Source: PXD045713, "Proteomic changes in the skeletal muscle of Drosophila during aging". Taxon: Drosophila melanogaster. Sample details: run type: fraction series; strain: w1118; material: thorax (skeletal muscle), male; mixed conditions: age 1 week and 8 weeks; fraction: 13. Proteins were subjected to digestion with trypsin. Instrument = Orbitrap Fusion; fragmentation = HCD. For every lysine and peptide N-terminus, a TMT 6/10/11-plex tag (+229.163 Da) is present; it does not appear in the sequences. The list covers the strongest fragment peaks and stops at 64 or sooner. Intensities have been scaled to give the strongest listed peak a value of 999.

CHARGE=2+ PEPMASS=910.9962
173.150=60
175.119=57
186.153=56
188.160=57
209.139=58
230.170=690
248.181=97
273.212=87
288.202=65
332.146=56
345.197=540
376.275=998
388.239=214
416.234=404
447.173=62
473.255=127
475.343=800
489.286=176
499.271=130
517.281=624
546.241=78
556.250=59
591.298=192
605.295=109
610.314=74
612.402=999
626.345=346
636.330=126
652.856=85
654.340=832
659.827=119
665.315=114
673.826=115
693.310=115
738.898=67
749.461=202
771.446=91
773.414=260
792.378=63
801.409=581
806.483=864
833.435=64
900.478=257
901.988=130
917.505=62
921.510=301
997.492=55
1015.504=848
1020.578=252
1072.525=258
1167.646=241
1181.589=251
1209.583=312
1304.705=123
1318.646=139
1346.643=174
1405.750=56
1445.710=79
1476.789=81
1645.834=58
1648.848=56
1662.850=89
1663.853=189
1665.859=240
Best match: DATHFVDGHHVK
Certainty: 0.99
Other contenders: none found
Precursor error: +2.4 ppm; Bond coverage: 11 of 11; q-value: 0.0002; Observed mass: 1819.978 Da; Order taken from the database: none
Peaks accounted for: cleaved tag (230.17), internal GHH (332.15), b1 (345.20), y1 (376.28), a2 (388.24), b2 (416.23), internal DGHH (447.17), y2 (475.34), a3 (489.29), b3-H2O (499.27), b3 (517.28), b9++ (605.30), y3 (612.40), a4 (626.35), b4-H2O (636.33), y9++ (652.86), b4 (654.34), b10++ (673.83), y11++ (738.90), y4 (749.46), a5 (773.41), b5 (801.41), y5 (806.48), b6 (900.48), p-H2O++ (901.99), y6 (921.51), b7-H2O (997.49), b7 (1015.50), y7 (1020.58), b8 (1072.53), y8 (1167.65), a9 (1181.59), b9 (1209.58), y9 (1304.71), a10 (1318.65), b10 (1346.64), y10 (1405.75), b11 (1445.71), y11 (1476.79)